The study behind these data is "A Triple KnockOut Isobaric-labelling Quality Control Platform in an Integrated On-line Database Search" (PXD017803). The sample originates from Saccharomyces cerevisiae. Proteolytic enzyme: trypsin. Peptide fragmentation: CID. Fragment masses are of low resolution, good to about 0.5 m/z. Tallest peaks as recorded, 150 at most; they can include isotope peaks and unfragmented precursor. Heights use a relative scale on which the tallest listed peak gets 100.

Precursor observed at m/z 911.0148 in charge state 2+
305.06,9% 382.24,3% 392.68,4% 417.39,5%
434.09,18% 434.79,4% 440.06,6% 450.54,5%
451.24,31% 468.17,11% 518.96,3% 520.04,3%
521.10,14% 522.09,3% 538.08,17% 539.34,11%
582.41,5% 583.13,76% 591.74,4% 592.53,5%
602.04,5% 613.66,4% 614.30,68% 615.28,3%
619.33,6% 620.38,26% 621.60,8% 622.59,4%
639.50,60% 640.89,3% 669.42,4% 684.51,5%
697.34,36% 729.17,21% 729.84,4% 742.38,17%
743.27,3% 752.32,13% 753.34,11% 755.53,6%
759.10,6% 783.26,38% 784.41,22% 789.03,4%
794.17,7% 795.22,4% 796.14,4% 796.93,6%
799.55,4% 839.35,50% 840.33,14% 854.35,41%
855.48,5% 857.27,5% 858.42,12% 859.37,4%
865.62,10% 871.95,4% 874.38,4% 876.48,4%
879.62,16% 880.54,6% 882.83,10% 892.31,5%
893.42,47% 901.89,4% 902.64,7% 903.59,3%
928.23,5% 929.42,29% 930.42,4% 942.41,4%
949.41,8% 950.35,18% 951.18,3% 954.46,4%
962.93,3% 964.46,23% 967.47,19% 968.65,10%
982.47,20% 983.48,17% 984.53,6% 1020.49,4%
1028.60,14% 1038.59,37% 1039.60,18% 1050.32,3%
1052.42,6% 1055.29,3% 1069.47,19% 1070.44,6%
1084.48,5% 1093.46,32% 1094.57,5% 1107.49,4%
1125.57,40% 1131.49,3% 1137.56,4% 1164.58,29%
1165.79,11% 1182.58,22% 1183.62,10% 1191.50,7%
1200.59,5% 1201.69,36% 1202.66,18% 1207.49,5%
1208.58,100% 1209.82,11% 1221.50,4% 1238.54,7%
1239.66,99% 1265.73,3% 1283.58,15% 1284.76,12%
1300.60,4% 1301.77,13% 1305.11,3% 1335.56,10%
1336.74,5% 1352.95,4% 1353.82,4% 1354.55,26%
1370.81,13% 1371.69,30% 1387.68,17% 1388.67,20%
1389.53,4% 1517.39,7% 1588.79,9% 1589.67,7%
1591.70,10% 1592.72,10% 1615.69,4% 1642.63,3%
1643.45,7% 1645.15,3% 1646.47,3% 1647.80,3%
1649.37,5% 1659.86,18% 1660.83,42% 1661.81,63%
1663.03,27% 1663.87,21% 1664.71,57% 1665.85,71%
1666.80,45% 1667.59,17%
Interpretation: [iTRAQ8plex]-ESVYAQSITSK[iTRAQ8plex] - firm, 99%
Precursor error: +0.5 ppm; Bond coverage: 10 of 10; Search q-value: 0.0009; Source protein: 5-methyltetrahydropteroyltriglutamate--homocysteine methyltransferase (MET6, P05694); Protein's organism: Saccharomyces cerevisiae
Annotated peaks: 434.09 [b1] | 451.24 [y1] | 521.10 [b2] | 522.09 [b2 13C] | 538.08 [y2] | 620.38 [b3] | 639.50 [y3] | 752.32 [y4] | 783.26 [b4] | 784.41 [b4 13C] | 839.35 [y5] | 840.33 [y5 13C] | 854.35 [b5] | 855.48 [b5 13C] | 949.41 [y6-H2O] | 964.46 [b6-H2O] | 967.47 [y6] | 968.65 [y6 13C] | 982.47 [b6] | 1020.49 [y7-H2O] | 1038.59 [y7] | 1039.60 [y7 13C] | 1052.42 [b7-NH3] | 1069.47 [b7] | 1070.44 [b7 13C] | 1164.58 [b8-H2O] | 1182.58 [b8] | 1183.62 [b8 13C] | 1201.69 [y8] | 1202.66 [y8 13C] | 1265.73 [b9-H2O] | 1283.58 [b9] | 1284.76 [b9 13C] | 1300.60 [y9] | 1370.81 [b10 or y10-NH3] | 1387.68 [y10]